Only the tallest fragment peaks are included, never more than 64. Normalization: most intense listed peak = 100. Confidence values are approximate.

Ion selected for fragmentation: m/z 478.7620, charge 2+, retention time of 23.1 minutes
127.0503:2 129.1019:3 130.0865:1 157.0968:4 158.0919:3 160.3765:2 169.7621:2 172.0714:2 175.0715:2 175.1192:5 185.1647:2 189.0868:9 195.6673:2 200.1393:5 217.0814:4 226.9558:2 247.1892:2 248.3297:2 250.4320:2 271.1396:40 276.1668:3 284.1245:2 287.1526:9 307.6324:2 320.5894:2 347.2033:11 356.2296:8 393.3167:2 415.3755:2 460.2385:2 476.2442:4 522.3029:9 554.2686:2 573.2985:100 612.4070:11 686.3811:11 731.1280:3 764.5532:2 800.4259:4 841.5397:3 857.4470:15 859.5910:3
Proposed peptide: VGNLPEATR
Confidence: secure, 99%
Modifications: none
Share of listed intensity explained: 70%
Cleavages seen: 8 of 8
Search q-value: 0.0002
Source protein: Ancillary SecYEG translocon subunit/Cell division coordinator CpoB TPR domain-containing protein (THSYN_14810, A0A2K8U947)
Protein's organism: Candidatus Thiodictyon
Measured neutral mass: 955.509 Da
Peak annotations:
127.0503 2 unassigned
129.1019 3 a(2)
130.0865 1 unassigned
157.0968 4 b(2)
158.0919 3 y(1)-NH3
160.3765 2 unassigned
169.7621 2 unassigned
172.0714 2 internal GN
175.0715 2 unassigned
175.1192 5 y(1)
185.1647 2 unassigned
189.0868 9 unassigned
195.6673 2 unassigned
200.1393 5 unassigned
217.0814 4 unassigned
226.9558 2 unassigned
247.1892 2 unassigned
248.3297 2 unassigned
250.4320 2 unassigned
271.1396 40 b(3)
276.1668 3 y(2)
284.1245 2 unassigned
287.1526 9 y(5) 2+
307.6324 2 unassigned
320.5894 2 unassigned
347.2033 11 y(3)
356.2296 8 unassigned
393.3167 2 unassigned
415.3755 2 unassigned
460.2385 2 unassigned
476.2442 4 y(4)
522.3029 9 unassigned
554.2686 2 unassigned
573.2985 100 y(5)
612.4070 11 unassigned
686.3811 11 y(6)
731.1280 3 unassigned
764.5532 2 unassigned
800.4259 4 y(7)
841.5397 3 unassigned
857.4470 15 y(8)
859.5910 3 unassigned

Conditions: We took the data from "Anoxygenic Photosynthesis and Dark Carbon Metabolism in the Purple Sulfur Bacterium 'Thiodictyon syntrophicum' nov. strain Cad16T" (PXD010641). The origin of the sample is Candidatus Thiodictyon syntrophicum str. Cad16. Recorded for this sample: strain: Cad16T; genome: GCA_002813775.1; material: cells from in situ dialysis bag culture; medium: autotrophic Pfennig's medium II; setting: Lake Cadagno chemocline, in situ. The peptides result from digestion with trypsin. Spectra were acquired by HCD fragmentation; the instrument was Q Exactive.